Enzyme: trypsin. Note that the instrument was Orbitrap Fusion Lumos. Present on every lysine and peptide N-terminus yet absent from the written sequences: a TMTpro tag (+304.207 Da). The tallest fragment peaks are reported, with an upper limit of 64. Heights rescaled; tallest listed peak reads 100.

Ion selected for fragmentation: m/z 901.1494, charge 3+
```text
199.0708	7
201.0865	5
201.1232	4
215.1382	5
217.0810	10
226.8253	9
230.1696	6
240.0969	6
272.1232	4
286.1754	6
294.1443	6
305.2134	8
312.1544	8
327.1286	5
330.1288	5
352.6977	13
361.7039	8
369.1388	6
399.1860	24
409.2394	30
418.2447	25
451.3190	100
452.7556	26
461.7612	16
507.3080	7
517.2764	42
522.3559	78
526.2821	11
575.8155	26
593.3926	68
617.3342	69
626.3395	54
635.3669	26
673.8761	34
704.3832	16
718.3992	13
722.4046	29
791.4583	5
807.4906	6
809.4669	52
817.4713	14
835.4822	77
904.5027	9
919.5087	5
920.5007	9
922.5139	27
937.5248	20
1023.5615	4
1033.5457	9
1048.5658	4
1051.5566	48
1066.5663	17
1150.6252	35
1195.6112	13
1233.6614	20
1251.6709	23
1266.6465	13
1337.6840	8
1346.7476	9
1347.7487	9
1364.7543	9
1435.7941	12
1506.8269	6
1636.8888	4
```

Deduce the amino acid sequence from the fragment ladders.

At charge 3+, a precursor m/z of 901.1494 gives a neutral mass of 2700.426 Da.

y ions read from the C-terminal end; the starting point is water plus a proton (19.018):
y1 451.3190: +432.3012 = K(+304.21)
y2 522.3559: +71.0369 = A
y3 593.3926: +71.0367 = A
y5 809.4669: +216.0743 = a gap that may be C + L/I, or D + T, or E + S (this step gives no order)
y6 937.5248: +128.0579 = Q
y7 1066.5663: +129.0415 = E
y8 1195.6112: +129.0449 = E
y9 1266.6465: +71.0353 = A
y10 1337.6840: +71.0375 = A
Last y -> MH+ (whole peptide): 1363.75 = an open gap

Starting from a proton (1.007), the b series reads from the N-terminus:
b2 507.3080: +506.3007 = a gap that may be A + M, or C + V, or T + T, after taking off the terminal +304.21 (this step gives no order)
b3 635.3669: +128.0589 = Q
b4 722.4046: +87.0377 = S
b5 835.4822: +113.0776 = L/I
b6 922.5139: +87.0317 = S
b7 1051.5566: +129.0427 = E
b8 1150.6252: +99.0686 = V
b9 1251.6709: +101.0457 = T
b10 1364.7543: +113.0834 = L/I
b11 1435.7941: +71.0398 = A
b12 1506.8269: +71.0328 = A

Sequence with mass gaps: <506.3007>QSLSEVTLAAEEQ<216.0743>AAK. L is written for L/I.

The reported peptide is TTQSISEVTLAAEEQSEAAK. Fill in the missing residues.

506.3007: [+304.2071]-TT, 506.303 by calculation
216.0743: SE, 216.075 by calculation
Whole peptide: calculated 2700.431 Da, measured 2700.426.

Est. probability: 99%
What each peak is: 451.3190 [y1], 522.3559 [y2], 593.3926 [y3], 809.4669 [y5], 937.5248 [y6], 1066.5663 [y7], 1195.6112 [y8], 1266.6465 [y9], 1337.6840 [y10], 507.3080 [b2], 635.3669 [b3], 722.4046 [b4], 835.4822 [b5], 922.5139 [b6], 1051.5566 [b7], 1150.6252 [b8], 1251.6709 [b9], 1364.7543 [b10], 1435.7941 [b11], 1506.8269 [b12], 791.4583 [y5-H2O], 919.5087 [y6-H2O], 920.5007 [y6-NH3], 1048.5658 [y7-H2O], 704.3832 [b4-H2O], 817.4713 [b5-H2O], 904.5027 [b6-H2O], 1033.5457 [b7-H2O], 1233.6614 [b9-H2O], 1346.7476 [b10-H2O], 807.4906 [a5], 1023.5615 [a7], 199.0708 [int SE-H2O], 201.0865 [int AE], 201.1232 [int SI], 215.1382 [int TL], 217.0810 [int SE], 272.1232 [int AAE], 286.1754 [int TLA], 330.1288 [int AEE], 305.2134 [whole tag], 1347.7487 [b10-H2O M+1]